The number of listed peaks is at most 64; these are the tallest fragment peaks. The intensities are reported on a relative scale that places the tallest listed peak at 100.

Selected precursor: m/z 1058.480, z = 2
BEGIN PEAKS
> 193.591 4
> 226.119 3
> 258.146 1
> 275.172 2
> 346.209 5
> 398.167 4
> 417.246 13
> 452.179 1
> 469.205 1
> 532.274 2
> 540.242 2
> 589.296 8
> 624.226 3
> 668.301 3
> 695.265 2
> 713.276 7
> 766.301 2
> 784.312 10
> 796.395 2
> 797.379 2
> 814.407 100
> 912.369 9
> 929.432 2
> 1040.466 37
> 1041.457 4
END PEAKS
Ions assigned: 275.172 [y2+]; 346.209 [y3+]; 417.246 [y4+]; 532.274 [y5+]; 589.296 [y6+]; 814.407 [y8+]; 929.432 [y9+]; 258.146 [y2-NH3+]; 796.395 [y8-H2O+]; 797.379 [y8-NH3+]; 1040.466 [y10-H2O+]; 1041.457 [y10-NH3+]; 226.119 [internal PQ]; 398.167 [internal DPQG]; 469.205 [internal PQGDA]; 540.242 [internal PQGDAA]
Candidate: (+42.01)-C(+57.02)C(+57.02)LVPSSLVEDPQGDAAQK
Confidence: probable, 90%
Calculated monoisotopic mass: 2114.9613 Da
Explained intensity: 82%
Order taken from the database: C1-E10, P12-Q13, Q18-K19

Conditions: The biological source of the sample is Homo sapiens. Experimental condition: material: blood plasma; clinical group: obesity; extract: undepleted plasma digest. The method of fragmentation was HCD.